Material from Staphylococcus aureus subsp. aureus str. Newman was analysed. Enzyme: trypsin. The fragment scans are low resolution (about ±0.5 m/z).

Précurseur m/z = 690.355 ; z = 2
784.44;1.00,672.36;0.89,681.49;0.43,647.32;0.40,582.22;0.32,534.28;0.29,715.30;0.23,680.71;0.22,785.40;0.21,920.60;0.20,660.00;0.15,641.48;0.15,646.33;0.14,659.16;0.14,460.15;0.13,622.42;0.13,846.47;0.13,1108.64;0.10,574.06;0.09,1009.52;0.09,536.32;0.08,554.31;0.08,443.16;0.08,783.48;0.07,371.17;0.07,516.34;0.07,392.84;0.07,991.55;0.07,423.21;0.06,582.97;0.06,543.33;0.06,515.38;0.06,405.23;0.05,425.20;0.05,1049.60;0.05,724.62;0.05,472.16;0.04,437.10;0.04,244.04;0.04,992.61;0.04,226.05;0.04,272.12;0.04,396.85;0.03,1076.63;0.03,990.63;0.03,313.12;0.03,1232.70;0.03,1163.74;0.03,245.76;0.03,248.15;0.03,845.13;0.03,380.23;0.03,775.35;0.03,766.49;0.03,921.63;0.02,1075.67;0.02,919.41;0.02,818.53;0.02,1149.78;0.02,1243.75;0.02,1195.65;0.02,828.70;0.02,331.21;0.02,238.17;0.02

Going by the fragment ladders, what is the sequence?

The precursor m/z of 690.355 at charge 2+ translates to a neutral mass of 1378.695 Da.

y fragments, read from the C-terminus, starting with one water and one proton (19.018):
y2 272.12: +253.10 = a gap that may be P + R (this step gives no order)
y3 371.17: +99.05 = V
y4 534.28: +163.11 = Y
y5 647.32: +113.04 = L/I
y6 784.44: +137.12 = H
y 920.60: +136.16 = a stretch of undetermined residues
y 1049.60: +129.00 = E
y 1163.74: +114.14 = N
Subtracting the last y ion from MH+: 215.96 = a gap that may be D + T, or E + S (this step gives no order)

With a proton (1.007) as the starting point, the b ladder from the N-terminus reads:
b 331.21: +330.20 = a stretch of undetermined residues
b 460.15: +128.94 = E
b 846.47: +386.32 = a stretch of undetermined residues
b 1009.52: +163.05 = Y
b 1108.64: +99.12 = V
b 1195.65: +87.01 = S
Beyond the last b ion, up to the whole peptide (MH+, less water): 166.04 = a stretch of undetermined residues

Partial sequence: [215.96]NE[136.16]HLYVS[166.04]. L stands for leucine or isoleucine, which have the same mass.

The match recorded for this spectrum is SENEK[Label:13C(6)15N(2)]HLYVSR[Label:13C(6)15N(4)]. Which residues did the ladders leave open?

SE weighs 216.075, for the gap of 215.96.
K[Label:13C(6)15N(2)] weighs 136.109, for the gap of 136.16.
R[Label:13C(6)15N(4)] weighs 166.109, for the gap of 166.04.
Calculated mass 1378.696 Da; observed 1378.695 Da.

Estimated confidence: confident, 99%
Assigned peaks: y2 at 272.12, b3-H2O at 313.12, b3 at 331.21, y3 at 371.17, y6²⁺ at 392.84, b4-NH3 at 443.16, b4 at 460.15, y4 at 534.28, y9²⁺ at 582.22, y5 at 647.32, precursor-H2O²⁺ at 681.49, b6-H2O at 715.30, y6-H2O at 766.49, y6 at 784.44, y6+i at 785.40, b7 at 846.47, y7 at 920.60, y7+i at 921.63, b8-H2O at 991.55, b8 at 1009.52, y8 at 1049.60, b9 at 1108.64, y9 at 1163.74, b10 at 1195.65